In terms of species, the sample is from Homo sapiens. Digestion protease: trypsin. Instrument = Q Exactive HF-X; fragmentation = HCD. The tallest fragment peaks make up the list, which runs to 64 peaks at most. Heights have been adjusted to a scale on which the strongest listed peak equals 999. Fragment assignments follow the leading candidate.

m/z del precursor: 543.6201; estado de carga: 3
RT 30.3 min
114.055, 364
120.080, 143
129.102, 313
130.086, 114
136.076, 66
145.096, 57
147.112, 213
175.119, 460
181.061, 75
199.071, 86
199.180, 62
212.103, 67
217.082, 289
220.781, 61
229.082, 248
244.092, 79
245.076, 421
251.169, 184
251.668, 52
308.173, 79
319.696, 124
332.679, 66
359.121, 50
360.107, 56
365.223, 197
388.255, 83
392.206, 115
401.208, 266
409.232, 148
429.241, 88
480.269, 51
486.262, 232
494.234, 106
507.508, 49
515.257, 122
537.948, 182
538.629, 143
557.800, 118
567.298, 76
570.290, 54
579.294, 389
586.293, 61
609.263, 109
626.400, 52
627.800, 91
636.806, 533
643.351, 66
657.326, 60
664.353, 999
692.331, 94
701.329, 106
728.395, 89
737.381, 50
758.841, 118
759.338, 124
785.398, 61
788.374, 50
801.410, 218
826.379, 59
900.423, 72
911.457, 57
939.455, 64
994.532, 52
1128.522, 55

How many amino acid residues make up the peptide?
15 amino acid residues.

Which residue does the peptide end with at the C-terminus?
It is arginine (R).

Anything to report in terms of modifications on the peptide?
None.

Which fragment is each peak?
- y1 +R, 175.119
- y4^2 +RGL, 251.169
- y6^2 +LD, 365.223
- y10^2, 557.800
- b5, 515.257
- b6 +A, 586.293
- b7 +A, 657.326
- b8 +Q, 785.398
- b9 +D, 900.423
- b11 +LD, 1128.522
- b2-NH3^2, 120.080
- prec-NH3^3, 537.948

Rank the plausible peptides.
RVSGDAAQDLDRGLR (0.99)